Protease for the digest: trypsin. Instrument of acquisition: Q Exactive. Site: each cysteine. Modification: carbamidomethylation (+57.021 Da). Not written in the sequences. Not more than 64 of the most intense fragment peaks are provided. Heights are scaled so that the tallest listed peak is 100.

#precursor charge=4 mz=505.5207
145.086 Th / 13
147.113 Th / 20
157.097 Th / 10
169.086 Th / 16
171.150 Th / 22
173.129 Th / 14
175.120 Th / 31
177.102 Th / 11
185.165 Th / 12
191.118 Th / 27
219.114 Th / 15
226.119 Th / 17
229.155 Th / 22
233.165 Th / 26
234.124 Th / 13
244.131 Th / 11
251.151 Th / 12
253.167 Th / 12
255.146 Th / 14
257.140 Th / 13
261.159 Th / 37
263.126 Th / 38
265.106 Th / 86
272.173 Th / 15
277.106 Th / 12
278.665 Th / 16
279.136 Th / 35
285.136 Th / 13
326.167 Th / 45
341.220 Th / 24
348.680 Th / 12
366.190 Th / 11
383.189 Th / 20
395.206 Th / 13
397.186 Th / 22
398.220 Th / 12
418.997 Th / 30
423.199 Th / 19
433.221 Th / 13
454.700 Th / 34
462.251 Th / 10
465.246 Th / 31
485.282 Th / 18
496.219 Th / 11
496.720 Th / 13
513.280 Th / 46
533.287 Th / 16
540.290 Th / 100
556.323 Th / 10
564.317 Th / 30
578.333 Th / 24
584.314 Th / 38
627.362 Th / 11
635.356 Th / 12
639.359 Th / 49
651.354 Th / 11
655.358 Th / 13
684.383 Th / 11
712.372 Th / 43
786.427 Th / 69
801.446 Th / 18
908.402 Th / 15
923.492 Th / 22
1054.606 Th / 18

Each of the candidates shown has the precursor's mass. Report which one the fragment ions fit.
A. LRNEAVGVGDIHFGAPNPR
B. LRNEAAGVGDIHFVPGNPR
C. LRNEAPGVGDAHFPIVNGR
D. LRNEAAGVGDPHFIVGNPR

LRNEAAGVGDIHFVPGNPR, option B. Matches among the b and y ions: 5 for A, 12 for B, 4 for C and 7 for D.

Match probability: 99%
Assignments: [(175.120, "y1+"), (253.167, "b2-NH3+"), (255.146, "y2-NH3+"), (257.140, "b4++"), (272.173, "y2+"), (398.220, "int. IHF"), (423.199, "int. GDIH"), (462.251, "y8++"), (485.282, "a4+"), (513.280, "b4+"), (540.290, "y5+"), (556.323, "a5+"), (584.314, "b5+"), (627.362, "a6+"), (639.359, "y6+"), (655.358, "b6+"), (684.383, "a7+"), (712.372, "b7+"), (786.427, "y7+"), (923.492, "y8+")]